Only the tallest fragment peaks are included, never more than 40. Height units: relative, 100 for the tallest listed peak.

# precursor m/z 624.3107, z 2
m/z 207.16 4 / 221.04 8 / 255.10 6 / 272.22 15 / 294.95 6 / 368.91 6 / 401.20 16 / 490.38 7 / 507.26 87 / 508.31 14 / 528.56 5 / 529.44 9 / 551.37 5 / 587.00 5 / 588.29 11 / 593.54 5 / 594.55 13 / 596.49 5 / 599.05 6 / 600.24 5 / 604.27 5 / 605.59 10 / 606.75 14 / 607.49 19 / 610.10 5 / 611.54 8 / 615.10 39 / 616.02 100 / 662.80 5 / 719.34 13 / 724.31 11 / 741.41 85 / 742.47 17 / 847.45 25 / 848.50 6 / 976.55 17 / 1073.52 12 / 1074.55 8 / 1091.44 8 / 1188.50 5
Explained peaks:
  507.26 y4
  719.34 y6 +PD
  847.45 y7 +K
  976.55 y8 +E
  1091.44 y9 +D
  272.22 b2 +RD
  401.20 b3 +E
  529.44 b4 +K
  741.41 b6 +PD
  1073.52 b9 +NFA
  490.38 y4-17
  604.27 y5-18
  255.10 b2-17
  724.31 b6-17
  615.10 precursor-18(2+)
  508.31 y4+i
  742.47 b6+i
  848.50 y7+i
Leading candidate: RDEKPDNFAR 99%
Modifications: none
Theoretical neutral mass: 1246.6054 Da
Intensity explained: 60%
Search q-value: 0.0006
Observed mass: 1246.607 Da

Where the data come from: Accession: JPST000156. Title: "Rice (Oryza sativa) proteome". The sample was sourced from Oryza sativa. Conditions of this sample: material: undifferentiated cultured cells; extract: tryptic digest; fraction: IEF fraction 4. Cleavage enzyme: trypsin. Acquisition was done on LTQ Orbitrap. Fragment tolerance: 0.5 m/z.